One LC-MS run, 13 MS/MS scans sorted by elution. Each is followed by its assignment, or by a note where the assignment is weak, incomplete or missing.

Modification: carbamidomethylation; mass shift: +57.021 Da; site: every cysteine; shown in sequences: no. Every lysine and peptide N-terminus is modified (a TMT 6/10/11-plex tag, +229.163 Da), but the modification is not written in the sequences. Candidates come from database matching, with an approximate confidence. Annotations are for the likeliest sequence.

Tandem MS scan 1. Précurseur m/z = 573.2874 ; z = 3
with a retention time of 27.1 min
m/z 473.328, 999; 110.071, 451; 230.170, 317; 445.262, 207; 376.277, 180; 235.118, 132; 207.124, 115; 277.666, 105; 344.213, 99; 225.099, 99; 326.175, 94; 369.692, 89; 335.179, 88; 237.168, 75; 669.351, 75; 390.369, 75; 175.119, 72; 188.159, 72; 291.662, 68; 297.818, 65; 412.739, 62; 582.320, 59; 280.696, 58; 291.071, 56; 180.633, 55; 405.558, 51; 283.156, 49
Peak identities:
mz,ion
376.28,y1+ +K
473.33,y2+ +P
237.17,y2++
445.26,b2+ +QS
582.32,b3+ +H
291.66,b3++
669.35,b4+ +S
335.18,b4++
326.18,b4-H2O++
369.69,b5-H2O++
207.12,int PH-CO
225.10,int SH
235.12,int PH
110.07,imm H
230.17,cleaved tag
Match: QSHSSSS[Phospho]PHPK picked at isotope +1
Assignment confidence: 0.35
Alternatives: QSHSS[Phospho]SSPHPK picked at isotope +1 (confidence 0.30); QSHSSS[Phospho]SPHPK picked at isotope +1 (confidence 0.10)
Too few site-determining ions to place the modification firmly.

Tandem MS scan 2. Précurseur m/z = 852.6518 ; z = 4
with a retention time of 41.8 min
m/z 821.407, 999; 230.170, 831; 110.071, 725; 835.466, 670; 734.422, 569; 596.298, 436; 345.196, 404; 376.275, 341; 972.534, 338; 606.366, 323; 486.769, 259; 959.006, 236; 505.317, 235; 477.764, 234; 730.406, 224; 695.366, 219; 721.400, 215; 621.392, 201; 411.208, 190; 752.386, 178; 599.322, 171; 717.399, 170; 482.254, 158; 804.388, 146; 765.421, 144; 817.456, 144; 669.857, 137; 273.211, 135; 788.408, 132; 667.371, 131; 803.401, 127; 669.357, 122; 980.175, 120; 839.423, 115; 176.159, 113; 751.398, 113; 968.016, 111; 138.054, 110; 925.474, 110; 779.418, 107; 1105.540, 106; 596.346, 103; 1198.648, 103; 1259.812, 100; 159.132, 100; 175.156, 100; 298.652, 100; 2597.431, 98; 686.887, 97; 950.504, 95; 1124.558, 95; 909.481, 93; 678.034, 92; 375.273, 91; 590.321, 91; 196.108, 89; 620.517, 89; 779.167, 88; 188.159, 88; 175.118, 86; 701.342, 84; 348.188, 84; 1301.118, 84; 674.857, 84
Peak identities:
mz,ion
376.28,y1+ +K
505.32,y2+ +E
606.37,y3+ +T
734.42,y4+ +Q
835.47,y5+ +T
972.53,y6+ +H
486.77,y6++
599.32,y8++ +PQ
345.20,b1+ +D
482.25,b2+ +H
596.30,b3+ +N
298.65,b3++
695.37,b4+ +V
348.19,b4++
752.39,b5+ +G
717.40,y4-NH3+
817.46,y5-H2O+
477.76,y6-H2O++
590.32,y8-H2O++
669.36,y10-H3PO4++
821.41,b6-H3PO4+
411.21,b6-H3PO4++
686.89,b9-H3PO4++
730.41,b10-H3PO4++
667.37,a4+
110.07,imm H
230.17,cleaved tag
669.86,y10-H3PO4++ isotope
Match: DHNVGS[Phospho]PPKSPT[Phospho]HAS[Phospho]PQHTQTEK
Assignment confidence: 0.55
Alternatives: DHNVGS[Phospho]PPKS[Phospho]PTHAS[Phospho]PQHTQTEK (confidence 0.35); DHNVGSPPKS[Phospho]PT[Phospho]HAS[Phospho]PQHTQTEK (confidence 0.05)
Too few site-determining ions to place the modification firmly.

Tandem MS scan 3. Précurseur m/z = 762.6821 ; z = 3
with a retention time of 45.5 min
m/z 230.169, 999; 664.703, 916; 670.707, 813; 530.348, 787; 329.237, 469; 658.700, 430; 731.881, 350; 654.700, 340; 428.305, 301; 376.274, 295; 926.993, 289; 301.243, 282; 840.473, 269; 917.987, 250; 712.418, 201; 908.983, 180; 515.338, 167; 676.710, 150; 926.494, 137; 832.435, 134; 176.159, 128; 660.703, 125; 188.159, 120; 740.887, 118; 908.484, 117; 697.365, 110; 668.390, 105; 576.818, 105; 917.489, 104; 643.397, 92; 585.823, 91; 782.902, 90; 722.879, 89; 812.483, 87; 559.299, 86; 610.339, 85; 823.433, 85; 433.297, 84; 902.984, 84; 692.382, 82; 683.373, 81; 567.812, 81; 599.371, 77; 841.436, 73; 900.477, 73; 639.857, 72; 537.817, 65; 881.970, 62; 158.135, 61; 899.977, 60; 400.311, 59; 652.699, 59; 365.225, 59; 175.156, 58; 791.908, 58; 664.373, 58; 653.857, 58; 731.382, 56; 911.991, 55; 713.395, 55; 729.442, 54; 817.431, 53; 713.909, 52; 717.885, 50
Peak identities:
mz,ion
376.27,y1+ +K
433.30,y2+ +G
530.35,y3+ +P
329.24,b1+ +V
428.31,b2+ +V
515.34,b3+ +S
643.40,b4+ +Q
599.37,y4-H3PO4+
712.42,b5-H3PO4+
840.47,b6-H3PO4+
301.24,a1+
400.31,a2+
230.17,cleaved tag
Match: VVSQS[Phospho]QPGSRSS[Phospho]S[Phospho]PGK
Assignment confidence: 0.20
Alternatives: VVSQS[Phospho]QPGSRS[Phospho]SS[Phospho]PGK (confidence 0.15); VVSQS[Phospho]QPGS[Phospho]RSSS[Phospho]PGK (confidence 0.15); VVSQSQPGSRS[Phospho]S[Phospho]S[Phospho]PGK (confidence 0.10)
Too few site-determining ions to place the modification firmly.

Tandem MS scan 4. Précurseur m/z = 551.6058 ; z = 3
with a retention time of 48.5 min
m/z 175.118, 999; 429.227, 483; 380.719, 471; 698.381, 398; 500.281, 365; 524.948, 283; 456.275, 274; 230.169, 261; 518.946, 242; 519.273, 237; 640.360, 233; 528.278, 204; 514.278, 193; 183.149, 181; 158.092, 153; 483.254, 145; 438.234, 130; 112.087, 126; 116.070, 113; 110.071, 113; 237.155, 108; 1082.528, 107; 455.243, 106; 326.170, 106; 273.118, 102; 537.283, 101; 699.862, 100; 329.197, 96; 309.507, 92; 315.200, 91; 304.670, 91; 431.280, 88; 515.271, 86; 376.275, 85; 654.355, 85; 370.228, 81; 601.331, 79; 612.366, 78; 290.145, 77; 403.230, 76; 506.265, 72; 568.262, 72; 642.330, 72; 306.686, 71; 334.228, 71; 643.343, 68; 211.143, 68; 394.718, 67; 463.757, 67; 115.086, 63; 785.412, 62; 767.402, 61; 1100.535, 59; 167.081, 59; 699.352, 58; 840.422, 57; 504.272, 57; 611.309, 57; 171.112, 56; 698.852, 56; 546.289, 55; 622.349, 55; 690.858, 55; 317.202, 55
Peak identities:
mz,ion
175.12,y1+ +R
290.15,y2+ +D
403.23,y3+ +L
500.28,y4+ +P
601.33,y5+ +T
698.38,y6+ +P
317.20,b1+ +S
237.16,b2++ +R
329.20,b4++ +PS
394.72,b5++ +M
158.09,y1-NH3+
273.12,y2-NH3+
483.25,y4-NH3+
767.40,y7-H3PO4+
1082.53,y10-H3PO4+
456.28,b2-NH3+
640.36,b4-NH3+
429.23,b6-H3PO4++
528.28,b8-H3PO4++
568.26,b8-H2O++
690.86,b11-H3PO4++
518.95,parent-H3PO4+++
183.15,int PL-CO
211.14,int PL
326.17,int PLD
112.09,imm R-NH3
230.17,cleaved tag
Match: SRPSMS[Phospho]PTPLDR
Assignment confidence: 0.99

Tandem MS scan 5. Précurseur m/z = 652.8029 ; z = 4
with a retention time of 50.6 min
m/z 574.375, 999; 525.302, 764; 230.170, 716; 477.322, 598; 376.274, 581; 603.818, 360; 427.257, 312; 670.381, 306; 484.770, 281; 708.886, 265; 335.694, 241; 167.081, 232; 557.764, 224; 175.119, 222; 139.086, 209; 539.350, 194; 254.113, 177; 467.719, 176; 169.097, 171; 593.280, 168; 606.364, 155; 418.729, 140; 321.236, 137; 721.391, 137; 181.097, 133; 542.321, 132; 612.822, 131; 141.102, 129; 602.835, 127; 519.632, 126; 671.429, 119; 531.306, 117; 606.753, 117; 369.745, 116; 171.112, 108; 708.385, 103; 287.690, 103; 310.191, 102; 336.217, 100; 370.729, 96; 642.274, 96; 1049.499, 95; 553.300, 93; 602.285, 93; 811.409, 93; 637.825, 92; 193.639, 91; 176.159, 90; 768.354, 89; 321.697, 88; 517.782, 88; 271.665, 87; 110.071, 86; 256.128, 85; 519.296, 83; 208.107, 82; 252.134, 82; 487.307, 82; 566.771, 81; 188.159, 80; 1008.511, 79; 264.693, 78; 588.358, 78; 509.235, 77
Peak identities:
mz,ion
376.27,y1+ +K
477.32,y2+ +T
574.38,y3+ +P
287.69,y3++
671.43,y4+ +P
336.22,y4++
193.64,b1++ +R
768.35,b4+ +SS[Phospho]Q
370.73,y5-H3PO4++
542.32,b3-H3PO4+
271.67,b3-H3PO4++
670.38,b4-H3PO4+
335.69,b4-H3PO4++
467.72,b6-H3PO4++
566.77,b8-H3PO4++
606.75,b8-H2O++
602.29,b9-H3PO4++
642.27,b9-H2O++
256.13,int PAS
230.17,cleaved tag
Match: RSS[Phospho]QPS[Phospho]PTAVPASDS[Phospho]PPTK
Assignment confidence: 0.45
Alternatives: RS[Phospho]SQPS[Phospho]PTAVPASDS[Phospho]PPTK (confidence 0.35); RSS[Phospho]QPS[Phospho]PT[Phospho]AVPASDSPPTK (confidence 0.05); RS[Phospho]SQPS[Phospho]PT[Phospho]AVPASDSPPTK (confidence 0.05)
Too few site-determining ions to place the modification firmly.

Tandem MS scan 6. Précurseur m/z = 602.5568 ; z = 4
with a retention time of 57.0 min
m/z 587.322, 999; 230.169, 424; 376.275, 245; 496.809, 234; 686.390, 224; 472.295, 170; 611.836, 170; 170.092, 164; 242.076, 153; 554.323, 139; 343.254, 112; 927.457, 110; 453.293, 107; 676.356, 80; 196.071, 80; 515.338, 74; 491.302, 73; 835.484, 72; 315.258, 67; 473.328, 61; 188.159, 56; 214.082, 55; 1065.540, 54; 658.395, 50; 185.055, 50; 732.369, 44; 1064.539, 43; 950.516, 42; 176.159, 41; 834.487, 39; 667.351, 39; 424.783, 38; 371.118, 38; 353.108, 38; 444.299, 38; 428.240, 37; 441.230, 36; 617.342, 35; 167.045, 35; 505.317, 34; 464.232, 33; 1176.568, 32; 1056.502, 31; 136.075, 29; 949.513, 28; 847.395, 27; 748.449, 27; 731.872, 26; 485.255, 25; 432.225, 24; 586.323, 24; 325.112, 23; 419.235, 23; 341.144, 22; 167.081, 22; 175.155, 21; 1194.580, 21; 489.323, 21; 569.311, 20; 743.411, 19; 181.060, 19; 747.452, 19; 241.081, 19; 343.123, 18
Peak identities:
mz,ion
376.28,y1+ +K
491.30,y2+ +D
424.78,y3++ +K
453.29,y4++ +G
496.81,y5++ +S
554.32,y6++ +D
611.84,y7++ +D
676.36,y8++ +E
343.25,b1+ +I
472.30,b2+ +E
587.32,b3+ +D
686.39,b4+ +V
743.41,b5+ +G
927.46,b7+ +S[Dehydrated]D
1056.50,b8+ +E
667.35,y8-H2O++
731.87,y9-H2O++
732.37,y9-NH3++
569.31,b3-H2O+
315.26,a1+
444.30,a2+
658.40,a4+
167.05,int S[Dehydrated]D-H2O
185.06,int S[Dehydrated]D
242.08,int GS[Dehydrated]D
341.14,int DVGS[Dehydrated]
371.12,int GS[Dehydrated]DE
617.34,int DSGK
230.17,cleaved tag
Match: IEDVGS[Dehydrated]DEEDDSGKDK
Assignment confidence: 0.80
Alternatives: IEDVGSD[Dehydrated]EEDDSGKDK (confidence 0.05)
Too few site-determining ions to place the modification firmly.

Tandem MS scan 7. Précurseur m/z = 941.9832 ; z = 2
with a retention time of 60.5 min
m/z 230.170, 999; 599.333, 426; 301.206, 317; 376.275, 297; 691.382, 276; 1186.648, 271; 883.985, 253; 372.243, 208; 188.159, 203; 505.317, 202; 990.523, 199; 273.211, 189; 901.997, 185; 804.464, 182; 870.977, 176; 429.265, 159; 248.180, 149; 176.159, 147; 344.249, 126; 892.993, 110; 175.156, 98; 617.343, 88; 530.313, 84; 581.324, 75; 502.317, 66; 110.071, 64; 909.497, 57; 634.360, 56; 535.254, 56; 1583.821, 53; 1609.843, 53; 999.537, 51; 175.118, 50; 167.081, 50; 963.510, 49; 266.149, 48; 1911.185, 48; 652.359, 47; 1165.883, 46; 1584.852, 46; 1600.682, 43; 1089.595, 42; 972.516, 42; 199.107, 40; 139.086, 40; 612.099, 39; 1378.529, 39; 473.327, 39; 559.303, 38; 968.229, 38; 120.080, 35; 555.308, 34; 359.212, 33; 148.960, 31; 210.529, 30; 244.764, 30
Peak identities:
mz,ion
376.28,y1+ +K
505.32,y2+ +E
634.36,y3+ +E
691.38,y4+ +G
804.46,y5+ +I
990.52,y7+ +GE
1089.60,y8+ +V
1186.65,y9+ +P
301.21,b1+ +A
372.24,b2+ +A
429.27,b3+ +G
530.31,b4+ +T
972.52,y7-H2O+
599.33,b5-H3PO4+
273.21,a1+
344.25,a2+
502.32,a4+
892.99,parent-H3PO4++
230.17,cleaved tag
Match: AAGTS[Phospho]PVGEIGEEK
Assignment confidence: 0.99

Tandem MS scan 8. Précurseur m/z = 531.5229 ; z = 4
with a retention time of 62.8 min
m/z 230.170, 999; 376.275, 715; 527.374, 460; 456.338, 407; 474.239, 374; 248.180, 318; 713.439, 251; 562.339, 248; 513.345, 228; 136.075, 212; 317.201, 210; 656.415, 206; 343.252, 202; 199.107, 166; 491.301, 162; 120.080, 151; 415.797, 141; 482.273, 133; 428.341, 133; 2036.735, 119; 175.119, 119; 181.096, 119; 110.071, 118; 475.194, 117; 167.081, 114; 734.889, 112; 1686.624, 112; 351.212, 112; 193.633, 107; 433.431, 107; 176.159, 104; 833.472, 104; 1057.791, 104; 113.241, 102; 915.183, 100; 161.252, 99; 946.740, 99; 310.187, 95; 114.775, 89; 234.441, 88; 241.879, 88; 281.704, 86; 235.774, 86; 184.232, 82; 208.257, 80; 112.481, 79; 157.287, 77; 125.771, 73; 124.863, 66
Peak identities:
mz,ion
376.28,y1+ +K
491.30,y2+ +D
562.34,y3+ +A
343.25,b1+ +I
456.34,b2+ +I
527.37,b3+ +A
656.42,b4+ +E
713.44,b5+ +G
428.34,a2+
230.17,cleaved tag
Match: IIAEGAN[Deamidated]GPT[Phospho]TPEADK
Assignment confidence: 0.45
Alternatives: IIAEGANGPTT[Phospho]PEADK picked at isotope +1 (confidence 0.35); IIAEGANGPT[Phospho]TPEADK picked at isotope +1 (confidence 0.05)

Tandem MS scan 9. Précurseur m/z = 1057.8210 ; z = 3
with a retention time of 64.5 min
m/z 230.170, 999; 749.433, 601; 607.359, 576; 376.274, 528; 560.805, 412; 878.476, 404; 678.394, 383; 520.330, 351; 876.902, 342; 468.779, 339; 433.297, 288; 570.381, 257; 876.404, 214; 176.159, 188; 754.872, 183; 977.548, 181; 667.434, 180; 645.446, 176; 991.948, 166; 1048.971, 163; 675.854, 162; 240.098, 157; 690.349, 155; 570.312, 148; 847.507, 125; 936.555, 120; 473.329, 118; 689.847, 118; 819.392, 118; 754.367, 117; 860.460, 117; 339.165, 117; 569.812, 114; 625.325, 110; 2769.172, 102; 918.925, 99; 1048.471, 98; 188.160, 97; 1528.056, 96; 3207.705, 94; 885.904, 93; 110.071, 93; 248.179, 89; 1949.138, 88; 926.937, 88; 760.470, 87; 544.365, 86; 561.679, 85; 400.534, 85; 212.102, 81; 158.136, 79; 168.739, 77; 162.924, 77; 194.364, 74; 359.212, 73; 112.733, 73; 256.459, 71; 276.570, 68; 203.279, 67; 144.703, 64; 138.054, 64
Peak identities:
mz,ion
376.27,y1+ +K
433.30,y2+ +G
520.33,y3+ +S
607.36,y4+ +S
678.39,y5+ +A
749.43,y6+ +A
878.48,y7+ +E
977.55,y8+ +V
936.56,b4+
468.78,b4++
860.46,y7-H2O+
560.81,b6-H3PO4++
625.33,b7-H3PO4++
689.85,b8-H3PO4++
754.37,b9-H3PO4++
876.40,b11-H3PO4++
926.94,b12-H3PO4++
1048.47,b14-H3PO4++
230.17,cleaved tag
690.35,b8-H3PO4++ isotope
754.87,b9-H3PO4++ isotope
876.90,b11-H3PO4++ isotope
1048.97,b14-H3PO4++ isotope
Match: SKFDS[Phospho]DEEEEDTENVEAASSGK picked at isotope +1
Assignment confidence: 0.99

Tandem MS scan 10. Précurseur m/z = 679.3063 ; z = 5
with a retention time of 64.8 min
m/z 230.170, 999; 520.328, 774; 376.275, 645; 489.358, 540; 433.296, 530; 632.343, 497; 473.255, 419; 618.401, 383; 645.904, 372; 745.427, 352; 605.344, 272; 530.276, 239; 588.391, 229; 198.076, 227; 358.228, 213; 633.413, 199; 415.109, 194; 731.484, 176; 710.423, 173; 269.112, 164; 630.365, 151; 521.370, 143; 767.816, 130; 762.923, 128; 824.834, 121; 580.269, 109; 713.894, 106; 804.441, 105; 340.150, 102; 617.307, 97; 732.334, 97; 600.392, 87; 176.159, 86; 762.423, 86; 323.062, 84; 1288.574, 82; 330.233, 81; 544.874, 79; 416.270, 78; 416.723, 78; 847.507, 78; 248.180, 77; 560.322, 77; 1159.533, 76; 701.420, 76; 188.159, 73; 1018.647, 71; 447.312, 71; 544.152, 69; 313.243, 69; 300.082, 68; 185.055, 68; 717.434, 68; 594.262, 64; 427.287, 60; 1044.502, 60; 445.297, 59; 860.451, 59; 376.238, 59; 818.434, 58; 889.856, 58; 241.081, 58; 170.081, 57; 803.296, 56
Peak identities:
mz,ion
376.28,y1+ +K
489.36,y2+ +L
618.40,y3+ +E
731.48,y4+ +I
544.87,y5++ +K
588.39,y6++ +S
645.90,y7++ +D
710.42,y8++ +E
358.23,b1+ +Q
473.26,b2+ +N[Deamidated]
530.28,b3+ +G
600.39,y3-H2O+
701.42,y8-H2O++
330.23,a1+
560.32,int DSK
230.17,cleaved tag
Match: QN[Deamidated]GS[Phospho]NDS[Phospho]DRYSDNEEDSKIELK picked at isotope +1
Assignment confidence: 0.90

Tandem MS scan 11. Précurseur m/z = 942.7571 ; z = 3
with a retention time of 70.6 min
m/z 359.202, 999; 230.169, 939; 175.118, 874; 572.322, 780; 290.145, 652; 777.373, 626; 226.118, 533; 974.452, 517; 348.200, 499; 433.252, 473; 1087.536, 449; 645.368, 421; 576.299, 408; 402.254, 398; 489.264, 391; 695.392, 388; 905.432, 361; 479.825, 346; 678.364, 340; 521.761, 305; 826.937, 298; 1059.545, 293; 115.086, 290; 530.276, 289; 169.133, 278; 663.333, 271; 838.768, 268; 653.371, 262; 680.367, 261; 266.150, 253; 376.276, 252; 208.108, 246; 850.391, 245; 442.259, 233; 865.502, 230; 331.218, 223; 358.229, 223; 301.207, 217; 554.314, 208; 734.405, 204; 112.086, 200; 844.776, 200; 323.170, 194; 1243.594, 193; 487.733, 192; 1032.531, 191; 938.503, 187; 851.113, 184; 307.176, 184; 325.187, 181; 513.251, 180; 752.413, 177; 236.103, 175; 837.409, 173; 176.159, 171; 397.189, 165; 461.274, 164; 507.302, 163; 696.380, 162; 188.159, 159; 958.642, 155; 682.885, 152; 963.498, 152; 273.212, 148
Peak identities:
mz,ion
175.12,y1+ +R
359.20,y3+ +PS
397.19,y6++ +PRT[Phospho]
301.21,b1+ +A
358.23,b2+ +G
489.26,b3+ +M
576.30,b4+ +S
663.33,b5+ +S
777.37,b6+ +N
905.43,b7+ +Q
695.39,y6-H3PO4+
348.20,y6-H3PO4++
865.50,y8-H3PO4+
433.25,y8-H3PO4++
645.37,y12-H3PO4++
974.45,b8-H3PO4+
1087.54,b9-H3PO4+
273.21,a1+
461.27,a3+
112.09,imm R-NH3
230.17,cleaved tag
Match: AGMSSNQS[Phospho]ISS[Phospho]PVLDAVPRT[Phospho]PSR
Assignment confidence: 0.75
Alternatives: AGMSSNQSIS[Phospho]S[Phospho]PVLDAVPRT[Phospho]PSR (confidence 0.10); AGMSSNQS[Phospho]IS[Phospho]SPVLDAVPRT[Phospho]PSR (confidence 0.10)
Too few site-determining ions to place the modification firmly.

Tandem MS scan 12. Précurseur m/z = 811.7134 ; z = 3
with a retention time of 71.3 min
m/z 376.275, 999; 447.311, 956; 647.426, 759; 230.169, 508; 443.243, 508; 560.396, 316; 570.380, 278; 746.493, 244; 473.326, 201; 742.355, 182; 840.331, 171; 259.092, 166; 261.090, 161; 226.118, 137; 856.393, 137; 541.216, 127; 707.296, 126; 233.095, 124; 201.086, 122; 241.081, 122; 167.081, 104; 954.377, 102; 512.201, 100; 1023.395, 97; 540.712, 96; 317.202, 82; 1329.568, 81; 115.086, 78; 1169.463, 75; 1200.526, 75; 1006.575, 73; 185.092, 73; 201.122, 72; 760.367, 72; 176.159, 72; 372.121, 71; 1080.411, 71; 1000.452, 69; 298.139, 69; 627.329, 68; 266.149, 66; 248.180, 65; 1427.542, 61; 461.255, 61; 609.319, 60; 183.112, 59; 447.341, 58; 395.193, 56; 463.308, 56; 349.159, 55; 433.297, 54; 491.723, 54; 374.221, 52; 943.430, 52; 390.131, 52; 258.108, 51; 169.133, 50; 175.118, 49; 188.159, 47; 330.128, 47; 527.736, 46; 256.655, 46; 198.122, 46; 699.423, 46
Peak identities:
mz,ion
376.28,y1+ +K
447.31,y2+ +A
560.40,y3+ +L
647.43,y4+ +S
746.49,y5+ +V
1006.58,y7+ +ME
317.20,b1+ +S
374.22,b2+ +G
541.22,b3+ +S[Phospho]
840.33,b6+ +PSD
954.38,b7+ +N
1169.46,b10+ +SGA
1427.54,b12+ +EE
443.24,b3-H3PO4+
627.33,b5-H3PO4+
707.30,b5-H2O+
742.36,b6-H3PO4+
856.39,b7-H3PO4+
943.43,b8-H3PO4+
1023.40,b8-H2O+
1000.45,b9-H3PO4+
1080.41,b9-H2O+
1200.53,b11-H3PO4+
1329.57,b12-H3PO4+
167.08,int PS-H2O
183.11,int SL-H2O
185.09,int PS
201.09,int AE
201.12,int SL
233.10,int EM-CO
241.08,int EE-H2O
258.11,int GAE
259.09,int EE
261.09,int EM
330.13,int AEE
372.12,int EEM-H2O
390.13,int EEM
230.17,cleaved tag
Match: SGS[Phospho]PSDNSGAEEMEVSLAK
Assignment confidence: 0.98

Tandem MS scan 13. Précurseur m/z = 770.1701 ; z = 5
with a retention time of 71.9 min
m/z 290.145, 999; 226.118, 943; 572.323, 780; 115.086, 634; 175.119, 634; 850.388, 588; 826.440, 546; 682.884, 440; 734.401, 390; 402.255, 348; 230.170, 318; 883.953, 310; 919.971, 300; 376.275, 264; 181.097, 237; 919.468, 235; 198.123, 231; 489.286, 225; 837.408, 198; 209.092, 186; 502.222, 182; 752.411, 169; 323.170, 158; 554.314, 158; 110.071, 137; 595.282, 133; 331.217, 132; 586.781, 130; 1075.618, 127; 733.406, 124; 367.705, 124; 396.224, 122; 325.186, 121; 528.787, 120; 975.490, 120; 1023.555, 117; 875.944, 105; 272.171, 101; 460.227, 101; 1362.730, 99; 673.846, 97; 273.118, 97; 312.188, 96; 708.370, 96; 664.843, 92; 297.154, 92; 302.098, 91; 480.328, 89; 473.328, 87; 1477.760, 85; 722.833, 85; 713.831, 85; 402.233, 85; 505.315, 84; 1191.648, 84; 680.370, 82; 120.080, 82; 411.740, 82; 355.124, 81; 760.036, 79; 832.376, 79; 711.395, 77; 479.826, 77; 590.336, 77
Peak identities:
mz,ion
175.12,y1+ +R
290.15,y2+ +D
502.22,y4+ +PD
682.88,y12++
733.41,y13++ +T
826.44,y15++ +GE
883.95,y16++ +N[Deamidated]
919.47,y17++ +A
331.22,b1+ +T
402.26,b2+ +A
489.29,b3+ +S
590.34,b4+ +T
273.12,y2-NH3+
1023.56,y9-NH3+
572.32,b4-H2O+
850.39,b6-H2O+
198.12,int PQ-CO
226.12,int PQ
297.15,int PQA
302.10,int N[Deamidated]GE
323.17,int PPQ
325.19,int PQV
396.22,int PQVA
230.17,cleaved tag
919.97,y17++ isotope
Match: TASTPT[Phospho]PPQT[Phospho]GGGLEPQAN[Deamidated]GETPQVAVIVRPDDR
Assignment confidence: 0.75
Alternatives: TAST[Phospho]PT[Phospho]PPQTGGGLEPQANGETPQVAVIVRPDDR picked at isotope +1 (confidence 0.15)

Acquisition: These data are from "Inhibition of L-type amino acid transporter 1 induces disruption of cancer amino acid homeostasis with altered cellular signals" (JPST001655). The sample is from Homo sapiens. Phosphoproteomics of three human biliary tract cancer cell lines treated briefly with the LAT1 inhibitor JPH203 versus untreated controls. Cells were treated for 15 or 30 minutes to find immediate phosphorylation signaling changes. Recorded for this sample: material: biliary tract cancer cells; strain: KKU-055; time: 30 min; extract: Fe(III)-IMAC phosphopeptide enrichment. The protease here was trypsin. Source instrument: Q Exactive.